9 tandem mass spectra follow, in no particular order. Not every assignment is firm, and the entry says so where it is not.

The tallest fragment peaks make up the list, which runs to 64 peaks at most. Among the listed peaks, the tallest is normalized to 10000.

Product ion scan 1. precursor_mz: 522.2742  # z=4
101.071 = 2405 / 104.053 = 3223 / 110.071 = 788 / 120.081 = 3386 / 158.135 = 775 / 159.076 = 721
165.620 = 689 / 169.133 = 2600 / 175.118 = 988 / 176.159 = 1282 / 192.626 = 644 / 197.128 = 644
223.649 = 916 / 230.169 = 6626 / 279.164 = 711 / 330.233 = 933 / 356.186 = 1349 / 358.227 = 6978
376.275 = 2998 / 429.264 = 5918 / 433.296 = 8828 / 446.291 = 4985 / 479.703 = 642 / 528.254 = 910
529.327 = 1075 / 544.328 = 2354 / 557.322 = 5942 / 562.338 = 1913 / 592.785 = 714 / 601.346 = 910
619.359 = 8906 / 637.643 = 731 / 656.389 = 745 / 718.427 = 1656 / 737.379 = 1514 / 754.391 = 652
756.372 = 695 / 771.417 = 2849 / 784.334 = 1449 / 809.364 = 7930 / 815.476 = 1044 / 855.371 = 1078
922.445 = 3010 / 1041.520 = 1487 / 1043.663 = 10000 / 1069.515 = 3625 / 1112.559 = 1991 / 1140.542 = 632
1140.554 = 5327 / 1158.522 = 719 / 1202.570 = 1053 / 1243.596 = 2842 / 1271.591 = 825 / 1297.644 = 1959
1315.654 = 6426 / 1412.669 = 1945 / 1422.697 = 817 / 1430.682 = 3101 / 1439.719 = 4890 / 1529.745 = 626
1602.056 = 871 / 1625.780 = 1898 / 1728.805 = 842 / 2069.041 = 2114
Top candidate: [TMT6plex]-QAQVDIFAMPVGEGK[TMT6plex] and a calcium ion in place of two protons (+37.947 Da), position not fixed by the fragments
Assignment confidence: highly likely, 90%
Next best: none close
Neutral mass: 2085.068 Da
Fragment ions: 101.071 = imm(Q) | 104.053 = imm(M) | 120.081 = imm(F) | 169.133 = internal PV-CO | 197.128 = internal PV | 230.169 = tag ion | 330.233 = a1 | 358.227 = b1 | 376.275 = y1 | 429.264 = b2 | 433.296 = y2 | 529.327 = a3 | 544.328 = y3-H2O | 557.322 = b3 | 562.338 = y3 | 601.346 = y4-H2O | 619.359 = y4 | 656.389 = b4 | 718.427 = y5 | 756.372 = y12-H2O^2 | 809.364 = b5 | 815.476 = y6 | 922.445 = b6 | 1041.520 = a7 | 1069.515 = b7 | 1112.559 = a8 | 1140.554 = b8 | 1243.596 = a9 | 1271.591 = b9 | 1412.669 = y11-H2O | 1430.682 = y11 | 1529.745 = y12

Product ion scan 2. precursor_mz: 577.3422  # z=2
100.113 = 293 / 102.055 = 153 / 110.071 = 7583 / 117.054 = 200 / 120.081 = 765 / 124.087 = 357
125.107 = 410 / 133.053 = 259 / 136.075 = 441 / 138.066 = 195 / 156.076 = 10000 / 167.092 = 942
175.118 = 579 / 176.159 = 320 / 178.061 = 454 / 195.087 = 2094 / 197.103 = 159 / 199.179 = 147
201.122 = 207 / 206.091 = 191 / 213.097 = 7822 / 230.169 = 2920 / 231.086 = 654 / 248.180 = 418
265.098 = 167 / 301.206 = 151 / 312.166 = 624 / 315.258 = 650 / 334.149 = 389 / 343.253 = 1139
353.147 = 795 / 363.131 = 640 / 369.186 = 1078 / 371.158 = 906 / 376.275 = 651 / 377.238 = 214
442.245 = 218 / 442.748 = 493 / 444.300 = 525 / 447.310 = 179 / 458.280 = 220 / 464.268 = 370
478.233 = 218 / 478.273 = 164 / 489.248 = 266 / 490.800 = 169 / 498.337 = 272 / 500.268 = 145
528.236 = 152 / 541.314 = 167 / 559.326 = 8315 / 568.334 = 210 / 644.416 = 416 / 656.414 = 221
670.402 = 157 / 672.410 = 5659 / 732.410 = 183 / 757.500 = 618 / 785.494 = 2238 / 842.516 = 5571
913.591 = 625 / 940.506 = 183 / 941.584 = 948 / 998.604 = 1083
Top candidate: [TMT6plex]-ITDLIGVGH
Assignment confidence: almost certain, 99%
Next best: none close
Mods: a TMT 6/10/11-plex tag on the N-terminus; Calculated mass: 1152.6706 Da; Precursor error: -0.6 ppm; Explained intensity: 81%; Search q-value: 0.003; Neutral mass: 1152.670 Da; Order not shown by the fragments: none
Fragment ions: 110.071 = imm(H) | 138.066 = y1-H2O | 156.076 = y1 | 195.087 = y2-H2O | 213.097 = y2 | 230.169 = tag ion | 312.166 = y3 | 315.258 = a1 | 343.253 = b1 | 369.186 = y4 | 444.300 = b2 | 541.314 = b3-H2O | 559.326 = b3 | 568.334 = precursor-H2O^2 | 644.416 = a4 | 672.410 = b4 | 757.500 = a5 | 785.494 = b5 | 842.516 = b6 | 913.591 = a7 | 941.584 = b7 | 998.604 = b8

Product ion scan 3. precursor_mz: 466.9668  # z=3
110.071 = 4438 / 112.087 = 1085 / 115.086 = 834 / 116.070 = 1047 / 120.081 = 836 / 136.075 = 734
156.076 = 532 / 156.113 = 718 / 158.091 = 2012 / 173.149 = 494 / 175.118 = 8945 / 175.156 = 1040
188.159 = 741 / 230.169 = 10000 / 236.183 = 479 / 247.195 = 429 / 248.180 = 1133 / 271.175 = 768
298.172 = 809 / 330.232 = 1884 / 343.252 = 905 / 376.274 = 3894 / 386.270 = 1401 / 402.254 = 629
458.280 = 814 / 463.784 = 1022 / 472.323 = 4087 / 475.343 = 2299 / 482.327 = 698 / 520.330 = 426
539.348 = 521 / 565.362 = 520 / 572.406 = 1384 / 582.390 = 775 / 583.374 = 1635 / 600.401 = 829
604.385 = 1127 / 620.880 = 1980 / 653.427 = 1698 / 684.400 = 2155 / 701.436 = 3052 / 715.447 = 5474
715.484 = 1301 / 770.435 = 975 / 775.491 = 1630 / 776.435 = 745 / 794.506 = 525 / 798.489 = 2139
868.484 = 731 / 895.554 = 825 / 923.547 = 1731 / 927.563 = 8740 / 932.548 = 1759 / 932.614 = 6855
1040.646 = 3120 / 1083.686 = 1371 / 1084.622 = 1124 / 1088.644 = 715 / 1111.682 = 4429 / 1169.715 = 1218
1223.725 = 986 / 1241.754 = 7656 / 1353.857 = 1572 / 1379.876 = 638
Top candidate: [TMT6plex]-RLTPPEVK[TMT6plex] as its M+1 isotope
Assignment confidence: almost certain, 99%
Next best: none close
Mods: a TMT 6/10/11-plex tag on the N-terminus and a TMT 6/10/11-plex tag on K8; Calculated mass: 1396.8808 Da; Explained intensity: 26%; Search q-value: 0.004; Neutral mass: 1397.879 Da (M+1 peak); Order not shown by the fragments: L2-T3
Fragment ions: 112.087 = imm(R-NH3) | 230.169 = tag ion | 376.274 = y1 | 386.270 = b1 | 475.343 = y2 | 482.327 = b2-NH3 | 572.406 = a3 | 582.390 = b3-H2O | 583.374 = b3-NH3 | 600.401 = b3 | 604.385 = y3 | 701.436 = y4 | 794.506 = b5 | 798.489 = y5 | 895.554 = a6 | 923.547 = b6

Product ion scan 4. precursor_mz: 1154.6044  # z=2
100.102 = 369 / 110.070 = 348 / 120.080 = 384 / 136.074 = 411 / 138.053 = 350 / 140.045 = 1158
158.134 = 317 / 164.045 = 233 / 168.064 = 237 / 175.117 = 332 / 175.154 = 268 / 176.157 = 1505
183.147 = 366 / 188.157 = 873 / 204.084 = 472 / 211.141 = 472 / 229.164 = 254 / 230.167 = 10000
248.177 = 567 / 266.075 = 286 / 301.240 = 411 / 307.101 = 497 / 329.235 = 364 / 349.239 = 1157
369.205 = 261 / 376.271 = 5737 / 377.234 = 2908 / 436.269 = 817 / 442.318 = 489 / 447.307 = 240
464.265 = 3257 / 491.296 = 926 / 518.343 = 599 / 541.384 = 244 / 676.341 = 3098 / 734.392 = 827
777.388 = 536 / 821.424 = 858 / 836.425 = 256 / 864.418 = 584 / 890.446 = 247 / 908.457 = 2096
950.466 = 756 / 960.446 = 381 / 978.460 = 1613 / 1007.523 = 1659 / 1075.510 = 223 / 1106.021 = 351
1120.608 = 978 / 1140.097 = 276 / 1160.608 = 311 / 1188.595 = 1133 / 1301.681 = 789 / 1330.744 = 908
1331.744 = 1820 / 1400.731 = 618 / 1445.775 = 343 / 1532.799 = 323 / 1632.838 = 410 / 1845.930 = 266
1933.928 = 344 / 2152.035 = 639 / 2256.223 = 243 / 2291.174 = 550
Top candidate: [TMT6plex]-FSPN[Deamidated]TSNPIIVSSGWDK[TMT6plex]
Assignment confidence: almost certain, 98%
Next best: none close
Mods: a TMT 6/10/11-plex tag on the N-terminus, deamidation on N4 and a TMT 6/10/11-plex tag on K17; Calculated mass: 2307.2153 Da; Precursor error: -9.1 ppm; Explained intensity: 71%; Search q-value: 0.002; Neutral mass: 2307.194 Da; Order not shown by the fragments: P3-N4, G14-W15
Fragment ions: 120.080 = imm(F) | 183.147 = internal PI-CO | 211.141 = internal PI | 230.167 = tag ion | 349.239 = a1 | 376.271 = y1 | 377.234 = b1 | 436.269 = a2 | 464.265 = b2 | 491.296 = y2 | 676.341 = b4 | 734.392 = y4 | 777.388 = b5 | 821.424 = y5 | 836.425 = a6 | 864.418 = b6 | 890.446 = y6-H2O | 908.457 = y6 | 950.466 = a7 | 960.446 = b7-H2O | 978.460 = b7 | 1007.523 = y7 | 1075.510 = b8 | 1120.608 = y8 | 1160.608 = a9 | 1188.595 = b9 | 1301.681 = b10 | 1330.744 = y10

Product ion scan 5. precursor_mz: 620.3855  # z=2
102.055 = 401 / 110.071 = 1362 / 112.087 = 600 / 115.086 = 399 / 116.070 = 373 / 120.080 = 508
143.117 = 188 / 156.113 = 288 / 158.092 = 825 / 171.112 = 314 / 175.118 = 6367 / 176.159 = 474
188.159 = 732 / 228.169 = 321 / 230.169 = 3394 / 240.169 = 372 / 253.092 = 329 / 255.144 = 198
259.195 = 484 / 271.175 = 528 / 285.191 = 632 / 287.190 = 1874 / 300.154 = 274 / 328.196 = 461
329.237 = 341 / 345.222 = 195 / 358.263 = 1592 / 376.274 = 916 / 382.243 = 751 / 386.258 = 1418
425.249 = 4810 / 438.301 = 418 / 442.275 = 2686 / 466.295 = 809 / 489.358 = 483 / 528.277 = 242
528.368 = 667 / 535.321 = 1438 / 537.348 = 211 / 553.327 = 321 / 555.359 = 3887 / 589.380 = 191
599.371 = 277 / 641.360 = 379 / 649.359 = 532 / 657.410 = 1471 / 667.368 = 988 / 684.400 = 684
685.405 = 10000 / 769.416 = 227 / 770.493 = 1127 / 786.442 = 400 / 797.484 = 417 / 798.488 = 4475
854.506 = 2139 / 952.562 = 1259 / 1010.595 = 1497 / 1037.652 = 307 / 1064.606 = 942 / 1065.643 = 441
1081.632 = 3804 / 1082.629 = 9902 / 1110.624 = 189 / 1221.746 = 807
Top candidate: [TMT6plex]-GVGLEIPGLR
Assignment confidence: almost certain, 99%
Next best: none close
Mods: a TMT 6/10/11-plex tag on the N-terminus; Calculated mass: 1238.7550 Da; Precursor error: +1.2 ppm; Explained intensity: 63%; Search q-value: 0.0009; Neutral mass: 1238.756 Da; Order not shown by the fragments: none
Fragment ions: 102.055 = imm(E) | 112.087 = imm(R-NH3) | 143.117 = internal GL-CO | 158.092 = y1-NH3 | 171.112 = internal GL | 175.118 = y1 | 230.169 = tag ion | 259.195 = a1 | 271.175 = y2-NH3 | 287.190 = b1 | 300.154 = internal GLE | 328.196 = y3-NH3 | 345.222 = y3 | 358.263 = a2 | 386.258 = b2 | 425.249 = y4-NH3 | 442.275 = y4 | 555.359 = y5 | 657.410 = a5 | 667.368 = y6-NH3 | 684.400 = y6 | 685.405 = b5 | 770.493 = a6 | 797.484 = y7 | 798.488 = b6 | 854.506 = y8 | 952.562 = b8 | 1037.652 = a9 | 1065.643 = b9

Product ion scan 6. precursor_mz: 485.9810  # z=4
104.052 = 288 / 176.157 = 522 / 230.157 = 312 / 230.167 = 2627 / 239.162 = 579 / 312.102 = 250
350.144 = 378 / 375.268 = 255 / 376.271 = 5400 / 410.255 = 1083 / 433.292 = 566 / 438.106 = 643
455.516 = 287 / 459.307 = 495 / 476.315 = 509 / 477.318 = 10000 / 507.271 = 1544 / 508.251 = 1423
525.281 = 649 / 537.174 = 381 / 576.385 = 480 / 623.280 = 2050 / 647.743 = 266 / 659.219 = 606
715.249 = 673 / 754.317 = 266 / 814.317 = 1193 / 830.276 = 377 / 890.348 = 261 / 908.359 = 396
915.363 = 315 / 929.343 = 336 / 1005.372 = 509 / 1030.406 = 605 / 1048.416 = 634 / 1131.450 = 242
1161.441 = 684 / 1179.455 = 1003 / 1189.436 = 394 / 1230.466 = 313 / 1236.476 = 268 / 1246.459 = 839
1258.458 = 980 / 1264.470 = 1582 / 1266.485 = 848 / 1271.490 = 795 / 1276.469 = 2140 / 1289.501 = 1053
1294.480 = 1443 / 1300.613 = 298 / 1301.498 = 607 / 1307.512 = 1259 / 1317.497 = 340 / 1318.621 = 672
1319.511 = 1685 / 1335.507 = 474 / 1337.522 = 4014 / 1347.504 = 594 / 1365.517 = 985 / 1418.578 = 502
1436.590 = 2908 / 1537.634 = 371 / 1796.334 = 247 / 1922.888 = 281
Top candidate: unknown
Neutral mass: 1939.895 Da

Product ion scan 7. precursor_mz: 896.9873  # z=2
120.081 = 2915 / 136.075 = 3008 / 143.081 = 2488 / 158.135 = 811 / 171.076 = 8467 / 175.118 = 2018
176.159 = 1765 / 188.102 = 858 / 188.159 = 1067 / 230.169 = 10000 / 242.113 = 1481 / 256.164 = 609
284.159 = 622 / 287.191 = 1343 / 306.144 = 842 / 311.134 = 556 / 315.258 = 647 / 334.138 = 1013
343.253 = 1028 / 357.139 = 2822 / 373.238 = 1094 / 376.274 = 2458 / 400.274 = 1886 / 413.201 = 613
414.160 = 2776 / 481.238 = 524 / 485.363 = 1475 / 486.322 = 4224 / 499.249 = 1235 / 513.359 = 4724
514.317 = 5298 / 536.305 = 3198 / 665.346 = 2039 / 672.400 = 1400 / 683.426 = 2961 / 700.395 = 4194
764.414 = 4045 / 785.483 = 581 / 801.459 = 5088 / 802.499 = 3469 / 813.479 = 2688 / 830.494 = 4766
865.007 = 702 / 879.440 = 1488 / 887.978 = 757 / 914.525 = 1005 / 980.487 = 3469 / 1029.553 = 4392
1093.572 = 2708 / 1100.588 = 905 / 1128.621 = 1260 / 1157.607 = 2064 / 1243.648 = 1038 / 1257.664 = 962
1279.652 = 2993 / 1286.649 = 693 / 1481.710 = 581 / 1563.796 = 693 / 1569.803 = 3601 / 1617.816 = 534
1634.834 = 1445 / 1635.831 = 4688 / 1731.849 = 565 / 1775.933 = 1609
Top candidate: [TMT6plex]-GNIWLTDVQ[Deamidated]C[Carbamidomethyl]K[TMT6plex]
Assignment confidence: almost certain, 98%
Next best: none close
Mods: a TMT 6/10/11-plex tag on the N-terminus, deamidation on Q9, carbamidomethylation on C10 and a TMT 6/10/11-plex tag on K11; Calculated mass: 1791.9595 Da; Precursor error: +0.3 ppm; Explained intensity: 43%; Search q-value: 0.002; Neutral mass: 1791.960 Da; Order not shown by the fragments: N2-I3
Fragment ions: 230.169 = tag ion | 287.191 = b1 | 373.238 = a2 | 376.274 = y1 | 486.322 = a3 | 514.317 = b3 | 536.305 = y2 | 665.346 = y3 | 672.400 = a4 | 700.395 = b4 | 764.414 = y4 | 785.483 = a5 | 813.479 = b5 | 879.440 = y5 | 887.978 = precursor-H2O^2 | 914.525 = b6 | 980.487 = y6 | 1029.553 = b7 | 1093.572 = y7 | 1128.621 = b8 | 1257.664 = b9 | 1279.652 = y8

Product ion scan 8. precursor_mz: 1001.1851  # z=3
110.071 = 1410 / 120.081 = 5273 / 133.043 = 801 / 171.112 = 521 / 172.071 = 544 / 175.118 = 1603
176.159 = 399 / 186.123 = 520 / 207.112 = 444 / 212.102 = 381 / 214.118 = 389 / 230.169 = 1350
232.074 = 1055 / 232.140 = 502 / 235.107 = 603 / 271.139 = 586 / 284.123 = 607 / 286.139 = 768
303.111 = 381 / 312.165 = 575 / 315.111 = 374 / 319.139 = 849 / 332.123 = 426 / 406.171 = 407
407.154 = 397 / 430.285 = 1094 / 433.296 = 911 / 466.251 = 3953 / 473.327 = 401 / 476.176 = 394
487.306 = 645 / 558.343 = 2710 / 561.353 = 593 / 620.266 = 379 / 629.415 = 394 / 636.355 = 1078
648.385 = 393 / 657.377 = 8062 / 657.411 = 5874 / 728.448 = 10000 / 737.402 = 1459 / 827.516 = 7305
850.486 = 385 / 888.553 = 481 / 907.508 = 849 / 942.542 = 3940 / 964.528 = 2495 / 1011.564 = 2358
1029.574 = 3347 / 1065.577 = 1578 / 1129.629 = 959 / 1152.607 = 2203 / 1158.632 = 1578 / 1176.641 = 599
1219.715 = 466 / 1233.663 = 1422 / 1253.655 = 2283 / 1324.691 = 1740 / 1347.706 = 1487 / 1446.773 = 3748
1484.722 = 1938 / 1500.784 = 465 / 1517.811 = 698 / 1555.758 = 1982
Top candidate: [TMT6plex]-TVGAVAVDSFGNVAC[Carbamidomethyl]ATSTGGLTAVHPGR
Assignment confidence: almost certain, 99%
Next best: none close
Mods: a TMT 6/10/11-plex tag on the N-terminus and carbamidomethylation on C15; Calculated mass: 3000.5290 Da; Precursor error: +1.5 ppm; Explained intensity: 85%; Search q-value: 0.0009; Neutral mass: 3000.533 Da; Order not shown by the fragments: T1-V2, A24-V25, H26-P27
Fragment ions: 110.071 = imm(H) | 120.081 = imm(F) | 133.043 = imm(C(cam)) | 171.112 = internal AV | 172.071 = internal GN | 175.118 = y1 | 186.123 = internal NV-CO | 207.112 = internal SF-CO | 214.118 = internal NV | 230.169 = tag ion | 232.074 = internal AC[Carbamidomethyl] | 232.140 = y2 | 235.107 = internal SF | 271.139 = internal GNV | 286.139 = internal AVD | 303.111 = internal AC[Carbamidomethyl]A | 312.165 = y3-NH3 | 319.139 = internal FGN | 406.171 = internal SFGN | 407.154 = internal DSFG | 430.285 = b2 | 466.251 = y4 | 487.306 = b3 | 558.343 = b4 | 629.415 = a5 | 636.355 = y6 | 657.411 = b5 | 728.448 = b6 | 737.402 = y7 | 827.516 = b7 | 850.486 = y8 | 907.508 = y9 | 942.542 = b8 | 964.528 = y10 | 1011.564 = b9-H2O | 1029.574 = b9 | 1065.577 = y11 | 1152.607 = y12 | 1158.632 = b10-H2O | 1176.641 = b10 | 1233.663 = b11 | 1253.655 = y13 | 1324.691 = y14 | 1347.706 = b12 | 1446.773 = b13 | 1484.722 = y15 | 1500.784 = b14-NH3 | 1517.811 = b14 | 1555.758 = y16

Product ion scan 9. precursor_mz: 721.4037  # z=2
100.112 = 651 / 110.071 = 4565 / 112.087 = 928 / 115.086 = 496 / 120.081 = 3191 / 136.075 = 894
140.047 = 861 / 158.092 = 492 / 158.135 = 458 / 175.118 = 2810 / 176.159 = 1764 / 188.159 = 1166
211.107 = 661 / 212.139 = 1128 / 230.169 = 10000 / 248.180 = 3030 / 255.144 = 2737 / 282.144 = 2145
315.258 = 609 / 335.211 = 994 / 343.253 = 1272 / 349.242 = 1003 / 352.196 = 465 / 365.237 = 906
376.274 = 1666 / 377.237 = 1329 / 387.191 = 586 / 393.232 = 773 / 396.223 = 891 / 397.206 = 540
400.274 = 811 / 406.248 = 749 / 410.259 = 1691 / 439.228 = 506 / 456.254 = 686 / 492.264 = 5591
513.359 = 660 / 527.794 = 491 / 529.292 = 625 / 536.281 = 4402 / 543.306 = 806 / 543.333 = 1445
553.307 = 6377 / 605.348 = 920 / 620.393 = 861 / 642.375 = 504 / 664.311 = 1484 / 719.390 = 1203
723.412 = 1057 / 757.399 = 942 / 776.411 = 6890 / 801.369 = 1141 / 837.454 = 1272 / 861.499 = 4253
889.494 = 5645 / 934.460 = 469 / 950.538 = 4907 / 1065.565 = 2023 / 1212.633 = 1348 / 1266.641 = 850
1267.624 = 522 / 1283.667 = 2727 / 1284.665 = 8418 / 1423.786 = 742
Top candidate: [TMT6plex]-FDLNGIPP[Oxidation]APR
Assignment confidence: more likely than not, 70%
Next best: none close
Neutral mass: 1440.793 Da
Fragment ions: 112.087 = imm(R-NH3) | 120.081 = imm(F) | 158.092 = y1-NH3 | 175.118 = y1 | 211.107 = internal PP[Oxidation] | 230.169 = tag ion | 255.144 = y2-NH3 | 282.144 = internal PP[Oxidation]A | 349.242 = a1 | 377.237 = b1 | 439.228 = y4-NH3 | 456.254 = y4 | 492.264 = b2 | 536.281 = y5-NH3 | 553.307 = y5 | 605.348 = b3 | 719.390 = b4 | 723.412 = y7 | 776.411 = b5 | 837.454 = y8 | 861.499 = a6 | 889.494 = b6 | 950.538 = y9 | 1065.565 = y10

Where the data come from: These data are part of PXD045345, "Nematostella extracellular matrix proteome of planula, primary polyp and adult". The sample is from Nematostella vectensis. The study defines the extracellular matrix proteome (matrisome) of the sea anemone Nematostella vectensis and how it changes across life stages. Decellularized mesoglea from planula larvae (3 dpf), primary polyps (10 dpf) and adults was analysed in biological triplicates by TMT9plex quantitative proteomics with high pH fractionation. The proteins underwent trypsin digestion. MS used: Q Exactive.